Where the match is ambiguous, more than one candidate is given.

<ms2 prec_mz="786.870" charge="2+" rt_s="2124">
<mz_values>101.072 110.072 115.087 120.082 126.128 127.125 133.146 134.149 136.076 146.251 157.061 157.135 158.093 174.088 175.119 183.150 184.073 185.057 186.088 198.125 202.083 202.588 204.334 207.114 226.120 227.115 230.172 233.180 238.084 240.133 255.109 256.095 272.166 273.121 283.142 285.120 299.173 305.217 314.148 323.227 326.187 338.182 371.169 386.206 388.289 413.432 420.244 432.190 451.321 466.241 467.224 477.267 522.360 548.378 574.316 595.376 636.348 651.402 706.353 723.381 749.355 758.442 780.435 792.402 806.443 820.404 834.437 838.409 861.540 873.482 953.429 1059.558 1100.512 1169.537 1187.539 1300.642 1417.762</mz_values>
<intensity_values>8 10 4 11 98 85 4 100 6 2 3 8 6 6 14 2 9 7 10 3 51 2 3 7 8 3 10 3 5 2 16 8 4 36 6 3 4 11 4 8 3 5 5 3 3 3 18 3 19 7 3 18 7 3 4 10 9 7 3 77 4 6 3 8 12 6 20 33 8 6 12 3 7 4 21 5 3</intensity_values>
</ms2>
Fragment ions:
175.119	y1
338.182	y2
466.241	y3
636.348	y5
723.381	y6
838.409	y7
953.429	y8
1100.512	y9
1187.539	y10
202.083	b2
273.121	b3
386.206	b4
158.093	y1-17
706.353	y6-17
820.404	y7-18
1169.537	y10-18
184.073	b2-18
185.057	b2-17
255.109	b3-18
256.095	b3-17
174.088	a2
299.173	int(GIQ)
101.072	imm. Q
120.082	imm. F
136.076	imm. Y
Proposed peptide: NSAISFDN(deam)SGIQYR
Posterior probability: 0.99
Not ruled out: none
Modifications: deamidation on N8 | Formula: C67H101N19O25 | Calculated mass: 1571.7216 Da | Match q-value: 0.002 | Source protein: Gamma-aminobutyric acid receptor subunit beta-3 (Gabrb3, P63080) | Protein's organism: Mus musculus | Precursor neutral mass: 1571.725 Da

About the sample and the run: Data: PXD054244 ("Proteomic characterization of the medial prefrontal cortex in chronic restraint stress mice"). Sample origin: Mus musculus. The sample: material: medial prefrontal cortex. The enzyme used for digestion was trypsin. Mass spectrometer: Orbitrap Fusion Lumos.